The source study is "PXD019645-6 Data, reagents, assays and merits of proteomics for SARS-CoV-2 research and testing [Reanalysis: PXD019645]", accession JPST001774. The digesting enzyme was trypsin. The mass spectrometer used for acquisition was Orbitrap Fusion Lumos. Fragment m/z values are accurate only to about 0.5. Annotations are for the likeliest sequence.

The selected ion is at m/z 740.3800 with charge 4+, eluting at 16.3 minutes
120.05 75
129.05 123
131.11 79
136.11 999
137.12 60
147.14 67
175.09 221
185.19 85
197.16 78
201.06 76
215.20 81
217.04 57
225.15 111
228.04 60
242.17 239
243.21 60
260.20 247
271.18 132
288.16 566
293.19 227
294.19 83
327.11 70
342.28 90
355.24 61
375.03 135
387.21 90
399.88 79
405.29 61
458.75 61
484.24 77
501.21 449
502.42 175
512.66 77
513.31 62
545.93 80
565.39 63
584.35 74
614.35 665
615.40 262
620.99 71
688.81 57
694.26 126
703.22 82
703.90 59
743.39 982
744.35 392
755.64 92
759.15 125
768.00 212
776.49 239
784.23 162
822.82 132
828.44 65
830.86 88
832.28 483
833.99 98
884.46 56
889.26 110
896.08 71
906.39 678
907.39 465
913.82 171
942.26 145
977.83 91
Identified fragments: 175.09 is y1; 288.16 is y2; 387.21 is y3; 501.21 is y4; 614.35 is y5; 743.39 is y6; 906.39 is y7; 375.03 is b3; 703.22 is b11++; 768.00 is b12++; 832.28 is b13++; 913.82 is b14++; 942.26 is b15++; 977.83 is b16++; 271.18 is y2-NH3; 484.24 is y4-NH3; 822.82 is b13-H2O++; 776.49 is y19+++ or b19-H2O+++; 120.05 is F immonium; 136.11 is Y immonium; 615.40 is y5 iso1; 744.35 is y6 iso1
Best hit: TWSEKDLRELFEQYGAVYEINVLR
Confidence: 0.99
Other contenders: none found
Modifications: none
Theoretical neutral mass: 2957.4923 Da
Precursor mass error: -0.5 ppm
Bond coverage: 14 of 23
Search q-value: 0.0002
Precursor neutral mass: 2957.491 Da